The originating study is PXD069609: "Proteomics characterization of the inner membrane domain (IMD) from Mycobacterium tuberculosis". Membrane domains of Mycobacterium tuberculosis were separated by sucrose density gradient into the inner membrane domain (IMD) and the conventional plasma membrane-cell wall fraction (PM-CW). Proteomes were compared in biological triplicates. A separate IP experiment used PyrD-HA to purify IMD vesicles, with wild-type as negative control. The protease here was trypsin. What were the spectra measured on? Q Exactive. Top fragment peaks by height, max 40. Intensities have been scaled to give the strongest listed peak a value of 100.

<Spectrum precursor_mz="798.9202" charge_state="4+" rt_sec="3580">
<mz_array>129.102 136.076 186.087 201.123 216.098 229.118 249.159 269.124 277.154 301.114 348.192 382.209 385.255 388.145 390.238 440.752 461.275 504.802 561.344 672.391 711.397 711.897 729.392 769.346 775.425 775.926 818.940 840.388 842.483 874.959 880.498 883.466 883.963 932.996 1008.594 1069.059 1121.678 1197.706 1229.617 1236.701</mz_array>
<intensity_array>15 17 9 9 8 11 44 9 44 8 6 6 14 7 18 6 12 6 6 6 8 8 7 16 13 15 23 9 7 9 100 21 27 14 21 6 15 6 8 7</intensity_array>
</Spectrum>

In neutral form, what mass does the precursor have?
3191.652 Da. Working: subtract the proton mass 1.00728 from the m/z, then multiply by 4.

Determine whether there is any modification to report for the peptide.
None to report.

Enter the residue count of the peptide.
Its length is 31 residues.

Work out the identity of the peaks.
| m/z | ion |
|---|---|
| 385.255 | y3 +PLR |
| 880.498 | y8 |
| 440.752 | y8++ |
| 1008.594 | y9 +K |
| 504.802 | y9++ |
| 1121.678 | y10 +I |
| 561.344 | y10++ |
| 1236.701 | y11 +D |
| 711.397 | y13++ +NA |
| 775.425 | y15++ +GA |
| 818.940 | y16++ +S |
| 883.466 | y17++ +E |
| 932.996 | y18++ +V |
| 277.154 | b2 +YI |
| 390.238 | b3 +I |
| 461.275 | b4 +A |
| 729.392 | b7 +PNG |
| 842.483 | b8 +L |
| 1229.617 | b12 |
| 249.159 | a2 |
| 186.087 | QG internal |
| 201.123 | LS internal |
| 216.098 | SQ internal |
| 229.118 | VE internal |
| 269.124 | PNG internal |
| 301.114 | QGD internal |
| 382.209 | PNGL internal |
| 388.145 | SQGD internal |
| 136.076 | imm Y |
| 711.897 | y13++ isotope |
| 775.926 | y15++ isotope |
| 883.963 | y17++ isotope |

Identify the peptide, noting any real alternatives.
* YIIAPNGLSQGDVVESGANADIKPGNNLPLR (firm)

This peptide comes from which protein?
Large ribosomal subunit protein uL2 (rplB, P9WHA5), residues 104 to 134.

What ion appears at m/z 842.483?
The ion b8 accounts for m/z 842.483: the first 8 residues (YIIAPNGL), charge 1+.

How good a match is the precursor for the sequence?
Theoretical m/z 798.9216; mass error -1.8 ppm.